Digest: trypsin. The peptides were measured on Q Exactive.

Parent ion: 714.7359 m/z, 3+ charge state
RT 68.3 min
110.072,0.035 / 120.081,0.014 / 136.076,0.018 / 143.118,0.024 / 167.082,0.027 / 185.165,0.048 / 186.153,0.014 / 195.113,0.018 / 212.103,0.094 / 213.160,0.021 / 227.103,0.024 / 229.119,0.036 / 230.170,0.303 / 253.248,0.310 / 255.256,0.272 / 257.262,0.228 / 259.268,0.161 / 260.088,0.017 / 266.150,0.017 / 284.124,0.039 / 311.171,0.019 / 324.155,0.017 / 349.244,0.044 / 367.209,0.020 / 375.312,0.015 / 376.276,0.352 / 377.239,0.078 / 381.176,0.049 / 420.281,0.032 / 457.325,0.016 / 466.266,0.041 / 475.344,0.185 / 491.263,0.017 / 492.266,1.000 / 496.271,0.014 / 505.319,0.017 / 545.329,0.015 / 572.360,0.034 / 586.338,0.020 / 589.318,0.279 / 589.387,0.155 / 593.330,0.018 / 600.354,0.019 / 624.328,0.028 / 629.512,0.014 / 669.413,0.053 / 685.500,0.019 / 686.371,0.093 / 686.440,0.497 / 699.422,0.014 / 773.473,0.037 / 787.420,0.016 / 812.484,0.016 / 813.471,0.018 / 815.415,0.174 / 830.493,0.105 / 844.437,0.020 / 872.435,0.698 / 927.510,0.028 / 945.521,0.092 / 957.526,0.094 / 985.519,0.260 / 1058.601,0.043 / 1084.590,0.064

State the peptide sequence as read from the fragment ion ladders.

A neutral mass of 2141.186 Da follows from the precursor at m/z 714.7359 with charge 3+.

The y series is read from the C-terminus and starts from water plus a proton (19.018):
y1 376.276: +357.258 = K(+229.16)
y2 475.344: +99.068 = V
y3 589.387: +114.043 = N
y4 686.440: +97.053 = P
y5 773.473: +87.033 = S
y6 830.493: +57.020 = G
y7 945.521: +115.028 = D
y8 1058.601: +113.080 = L/I
Difference between MH+ and the last y ion: 1083.59 = a gap, left open

The b series goes from the N-terminus, and its starting value is a proton (1.007):
b1 377.239: +376.232 = F with the terminal +229.16
b2 492.266: +115.027 = D
b3 589.318: +97.052 = P
b4 686.371: +97.053 = P
b5 815.415: +129.044 = E
b6 872.435: +57.020 = G
b7 985.519: +113.084 = L/I
b8 1084.590: +99.071 = V

The match is the peptide [+229.1629]-FDPPEGIVIDGSPNVK[+229.1629]. Its calculated mass is 2141.177 Da. The ladders do not distinguish L from I.

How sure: 0.99
Peak identities: 120.081 [imm(F)] | 185.165 [internal-IV-CO] | 195.113 [internal-PP] | 212.103 [internal-PN] | 213.160 [internal-IV] | 227.103 [internal-PE] | 229.119 [internal-ID] | 230.170 [cleaved tag] | 260.088 [internal-DGS] | 284.124 [internal-PEG] | 311.171 [internal-PNV] | 324.155 [internal-PPE] | 349.244 [a1] | 376.276 [y1] | 377.239 [b1] | 381.176 [internal-PPEG] | 475.344 [y2] | 492.266 [b2] | 572.360 [y3-NH3] | 589.318 [b3] | 589.387 [y3] | 593.330 [internal-PPEGIV] | 669.413 [y4-NH3] | 686.371 [b4] | 686.440 [y4] | 773.473 [y5] | 787.420 [a5] | 812.484 [y6-H2O] | 813.471 [y6-NH3] | 815.415 [b5] | 830.493 [y6] | 844.437 [a6] | 872.435 [b6] | 927.510 [y7-H2O] | 945.521 [y7] | 957.526 [a7] | 985.519 [b7] | 1058.601 [y8] | 1084.590 [b8]